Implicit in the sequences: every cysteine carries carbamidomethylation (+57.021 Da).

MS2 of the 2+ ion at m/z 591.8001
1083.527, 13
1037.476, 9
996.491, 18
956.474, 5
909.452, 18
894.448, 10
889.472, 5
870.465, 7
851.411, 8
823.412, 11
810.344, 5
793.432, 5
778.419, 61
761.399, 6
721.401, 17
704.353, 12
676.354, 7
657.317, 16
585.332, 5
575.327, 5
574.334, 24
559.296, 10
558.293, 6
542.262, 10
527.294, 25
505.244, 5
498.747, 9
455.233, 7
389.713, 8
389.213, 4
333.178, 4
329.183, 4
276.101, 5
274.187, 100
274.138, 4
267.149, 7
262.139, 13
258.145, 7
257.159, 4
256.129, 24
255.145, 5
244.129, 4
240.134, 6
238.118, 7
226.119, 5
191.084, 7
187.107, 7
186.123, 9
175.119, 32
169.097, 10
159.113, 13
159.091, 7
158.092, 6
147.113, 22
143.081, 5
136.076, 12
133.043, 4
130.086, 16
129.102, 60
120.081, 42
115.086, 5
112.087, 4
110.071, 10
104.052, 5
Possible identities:
1. VSSMGFGKDVR (confidence 99%)
Modifications: none | Theoretical neutral mass: 1181.5863 Da | Matched intensity: 56% | Cleavages seen: 9 of 10 | Neutral mass: 1181.586 Da
Assigned peaks: immonium M at 104.052; immonium R-NH3 at 112.087; immonium F at 120.081; y1-NH3 at 158.092; a2 at 159.113; b2-H2O at 169.097; y1 at 175.119; GK internal at 186.123; b2 at 187.107; KD internal at 244.129; b3-H2O at 256.129; y2-NH3 at 257.159; b3 at 274.138; y2 at 274.187; SMG internal at 276.101; y3 at 389.213; y7 2+ at 389.713; y8 2+ at 455.233; y9 2+ at 498.747; y10 2+ at 542.262; y5 at 574.334; y6 at 721.401; y7-NH3 at 761.399; y7 at 778.419; y8 at 909.452; y9 at 996.491; y10 at 1083.527

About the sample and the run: Sample conditions: run type: standard. Fragmentation | HCD. Origin: chemical peptide synthesis.